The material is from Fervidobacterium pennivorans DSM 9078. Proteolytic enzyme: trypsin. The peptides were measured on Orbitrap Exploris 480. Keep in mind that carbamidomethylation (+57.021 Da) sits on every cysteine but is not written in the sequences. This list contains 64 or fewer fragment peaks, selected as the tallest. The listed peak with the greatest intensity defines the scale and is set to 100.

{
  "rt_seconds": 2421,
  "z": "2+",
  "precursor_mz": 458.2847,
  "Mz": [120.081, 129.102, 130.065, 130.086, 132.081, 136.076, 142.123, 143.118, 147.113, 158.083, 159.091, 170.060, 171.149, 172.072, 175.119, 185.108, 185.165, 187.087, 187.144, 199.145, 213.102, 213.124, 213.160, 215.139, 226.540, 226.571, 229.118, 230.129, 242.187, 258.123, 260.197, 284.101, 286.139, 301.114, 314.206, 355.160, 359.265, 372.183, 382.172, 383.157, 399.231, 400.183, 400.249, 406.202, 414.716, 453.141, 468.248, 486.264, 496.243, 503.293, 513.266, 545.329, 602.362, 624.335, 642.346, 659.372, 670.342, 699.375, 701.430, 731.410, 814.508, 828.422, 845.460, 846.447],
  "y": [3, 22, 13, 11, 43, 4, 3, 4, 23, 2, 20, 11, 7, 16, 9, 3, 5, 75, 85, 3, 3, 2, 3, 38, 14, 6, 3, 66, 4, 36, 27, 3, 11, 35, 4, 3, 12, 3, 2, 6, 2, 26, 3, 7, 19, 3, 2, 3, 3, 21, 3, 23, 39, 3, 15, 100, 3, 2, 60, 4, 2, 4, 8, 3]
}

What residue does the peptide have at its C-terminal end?
Arginine, R.

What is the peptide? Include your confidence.
TLVVSQIR, confident

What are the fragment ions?
175.12 y(1) | 187.14 a(2) | 215.14 b(2) | 314.21 b(3) | 399.23 y(3)-NH3 | 486.26 y(4)-NH3 | 503.29 y(4) | 602.36 y(5) | 701.43 y(6) | 814.51 y(7)

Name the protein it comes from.
Uncharacterized protein (Ferpe_1834, H9UEE2), residues 86 to 93.

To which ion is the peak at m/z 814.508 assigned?
The peak at m/z 814.508 is y(7): the last 7 residues (LVVSQIR), charge 1+.

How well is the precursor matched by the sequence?
The m/z should be 458.2847 in theory, so the error is -0.1 ppm.

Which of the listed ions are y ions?
y1, y4, y5, y6 and y7.